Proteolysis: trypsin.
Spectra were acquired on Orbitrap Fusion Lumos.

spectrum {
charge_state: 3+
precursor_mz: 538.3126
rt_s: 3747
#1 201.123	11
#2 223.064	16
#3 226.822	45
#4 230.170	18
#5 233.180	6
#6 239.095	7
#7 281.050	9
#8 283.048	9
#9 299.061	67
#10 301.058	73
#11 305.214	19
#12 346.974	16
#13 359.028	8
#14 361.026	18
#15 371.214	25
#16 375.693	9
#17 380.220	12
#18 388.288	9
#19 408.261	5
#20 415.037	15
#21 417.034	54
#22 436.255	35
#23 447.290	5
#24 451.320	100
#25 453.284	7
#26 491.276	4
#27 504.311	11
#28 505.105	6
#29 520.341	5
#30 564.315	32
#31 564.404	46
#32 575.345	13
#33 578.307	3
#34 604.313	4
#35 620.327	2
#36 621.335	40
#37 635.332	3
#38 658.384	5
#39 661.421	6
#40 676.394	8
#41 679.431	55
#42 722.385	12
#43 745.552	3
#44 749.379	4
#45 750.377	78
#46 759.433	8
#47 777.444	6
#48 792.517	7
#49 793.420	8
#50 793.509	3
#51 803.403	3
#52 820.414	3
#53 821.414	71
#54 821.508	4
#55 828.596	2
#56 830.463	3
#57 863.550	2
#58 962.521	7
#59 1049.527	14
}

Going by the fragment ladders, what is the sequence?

The precursor has m/z 538.3126 and charge 3+, which gives a neutral mass of 1611.916 Da.

The y ions, taken from the C-terminus, build up from water plus a proton (19.018):
y1 451.320: +432.302 = K(+304.21)
y2 564.404: +113.084 = L/I
y3 679.431: +115.027 = D
y4 792.517: +113.086 = L/I
y5 863.550: +71.033 = A
MH+ - last y ion: 749.37 = unidentified residues

Series: b; read from: N-terminus; start: a proton (1.007):
b1 436.255: +435.248 = M with the terminal +304.21
b2 564.315: +128.060 = Q
b3 621.335: +57.020 = G
b4 750.377: +129.042 = E
b5 821.414: +71.037 = A
b7 1049.527: +228.113 = tentatively D + L/I, or E + V, or M + P, order unknown
What remains between the final b ion and the whole peptide (MH+, less water)? 545.39 = tentatively K(+304.21) + L/I, order unknown

So the match is (+304.21)-MQGEAIDIK(+304.21), and its mass works out to 1611.915 Da. The mass differences alone cannot distinguish L from I.

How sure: 0.99
Annotated peaks: whole tag (305.214) | a_1 (408.261) | b_1 (436.255) | y_1 (451.320) | b_2 (564.315) | y_2 (564.404) | b_3-NH3 (604.313) | b_3 (621.335) | y_3-H2O (661.421) | y_3 (679.431) | a_4 (722.385) | b_4 (750.377) | y_4 (792.517) | a_5 (793.420) | b_5-H2O (803.403) | b_5 (821.414) | y_5 (863.550) | b_7 (1049.527)